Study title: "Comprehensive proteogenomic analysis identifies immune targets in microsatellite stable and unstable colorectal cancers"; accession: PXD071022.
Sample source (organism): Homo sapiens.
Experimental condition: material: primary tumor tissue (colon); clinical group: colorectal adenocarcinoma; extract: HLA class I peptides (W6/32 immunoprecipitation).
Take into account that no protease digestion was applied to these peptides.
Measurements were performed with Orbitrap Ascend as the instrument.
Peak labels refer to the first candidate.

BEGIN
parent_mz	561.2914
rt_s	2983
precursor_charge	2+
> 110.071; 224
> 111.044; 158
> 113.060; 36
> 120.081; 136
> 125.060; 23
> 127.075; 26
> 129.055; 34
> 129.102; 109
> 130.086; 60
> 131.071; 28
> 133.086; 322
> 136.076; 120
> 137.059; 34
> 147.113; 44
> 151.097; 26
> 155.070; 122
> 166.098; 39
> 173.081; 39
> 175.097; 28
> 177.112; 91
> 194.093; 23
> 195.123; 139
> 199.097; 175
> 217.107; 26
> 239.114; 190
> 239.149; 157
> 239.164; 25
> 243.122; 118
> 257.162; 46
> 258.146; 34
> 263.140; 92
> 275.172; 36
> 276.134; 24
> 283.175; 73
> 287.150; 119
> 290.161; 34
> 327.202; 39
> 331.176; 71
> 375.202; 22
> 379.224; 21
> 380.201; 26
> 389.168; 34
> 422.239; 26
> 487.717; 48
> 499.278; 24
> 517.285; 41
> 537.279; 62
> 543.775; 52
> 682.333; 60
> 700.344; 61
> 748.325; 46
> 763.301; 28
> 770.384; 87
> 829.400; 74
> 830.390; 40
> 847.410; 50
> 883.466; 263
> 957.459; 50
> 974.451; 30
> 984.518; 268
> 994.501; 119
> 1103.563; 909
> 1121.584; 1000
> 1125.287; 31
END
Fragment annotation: [(110.071, "immonium H"), (120.081, "immonium F"), (129.102, "y1-H2O"), (130.086, "y1-NH3"), (136.076, "immonium Y"), (147.113, "y1"), (239.114, "b2"), (257.162, "y2-H2O"), (258.146, "y2-NH3"), (275.172, "y2"), (422.239, "y3"), (537.279, "b5"), (682.333, "b6-H2O"), (700.344, "b6"), (770.384, "y6"), (829.400, "b7-H2O"), (830.390, "b7-NH3"), (847.410, "b7"), (883.466, "y7"), (957.459, "b8-H2O"), (984.518, "y8")]
Assignment: HTLGQYFQK (prob. 0.99)
Mods: none; Molecular formula: C52H76N14O14; Precursor mass error: +1.5 ppm; Backbone bonds with an ion: 7 of 8; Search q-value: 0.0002; Protein's organism: Homo sapiens; Order not fixed by the main ion series: G4-Q5